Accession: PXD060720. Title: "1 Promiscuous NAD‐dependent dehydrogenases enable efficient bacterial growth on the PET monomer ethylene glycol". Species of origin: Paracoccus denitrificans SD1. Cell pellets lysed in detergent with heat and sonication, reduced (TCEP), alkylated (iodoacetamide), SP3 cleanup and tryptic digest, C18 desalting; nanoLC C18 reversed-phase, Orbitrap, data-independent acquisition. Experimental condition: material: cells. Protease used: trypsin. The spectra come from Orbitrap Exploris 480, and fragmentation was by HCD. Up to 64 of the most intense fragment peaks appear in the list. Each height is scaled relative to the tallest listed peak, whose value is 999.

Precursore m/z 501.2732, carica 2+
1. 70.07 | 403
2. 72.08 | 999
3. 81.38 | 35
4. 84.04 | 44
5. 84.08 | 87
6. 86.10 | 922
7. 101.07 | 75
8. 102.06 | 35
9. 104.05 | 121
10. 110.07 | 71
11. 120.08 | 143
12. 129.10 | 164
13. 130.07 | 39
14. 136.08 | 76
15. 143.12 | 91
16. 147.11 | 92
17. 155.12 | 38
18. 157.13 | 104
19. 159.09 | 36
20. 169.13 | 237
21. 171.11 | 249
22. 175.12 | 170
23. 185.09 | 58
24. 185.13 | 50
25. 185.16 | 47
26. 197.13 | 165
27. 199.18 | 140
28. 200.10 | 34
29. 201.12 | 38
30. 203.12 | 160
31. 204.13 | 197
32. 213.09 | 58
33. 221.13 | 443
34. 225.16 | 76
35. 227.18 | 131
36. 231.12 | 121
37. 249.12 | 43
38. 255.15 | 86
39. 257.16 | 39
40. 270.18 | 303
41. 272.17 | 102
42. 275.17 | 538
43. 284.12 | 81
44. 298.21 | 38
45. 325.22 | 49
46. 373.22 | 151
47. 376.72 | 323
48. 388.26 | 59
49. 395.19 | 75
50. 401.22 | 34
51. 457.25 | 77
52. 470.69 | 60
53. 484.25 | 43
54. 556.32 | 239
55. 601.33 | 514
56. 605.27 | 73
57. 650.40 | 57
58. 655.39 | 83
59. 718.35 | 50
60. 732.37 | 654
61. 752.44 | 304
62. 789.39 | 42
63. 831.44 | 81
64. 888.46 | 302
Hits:
#1 LGVMVETPR (0.90)
PTMs: none
Monoisotopic mass: 1000.5376 Da
Mass error: -5.7 ppm
Bond coverage: 7 of 8
Source protein: Pyruvate, phosphate dikinase (Pden_0541, A1AZF9)
Measured neutral mass: 1000.532 Da
Peak annotations: 70.07 immonium P | 72.08 immonium V | 84.04 immonium E-H2O | 86.10 immonium L/I | 102.06 immonium E | 104.05 immonium M | 143.12 a2+ | 171.11 b2+ | 175.12 y1+ | 203.12 int. VM-CO | 231.12 int. VM | 255.15 y2-NH3+ | 270.18 b3+ | 272.17 y2+ | 373.22 y3+ | 401.22 b4+ | 484.25 y4-H2O+ | 601.33 y5+ | 732.37 y6+ | 831.44 y7+ | 888.46 y8+
Apparently also in the isolation window: TFPVVNPAR/2 at m/z 500.78, with 249.12 b2+ | 457.25 y4+ | 556.32 y5+ | 655.39 y6+ | 752.44 y7+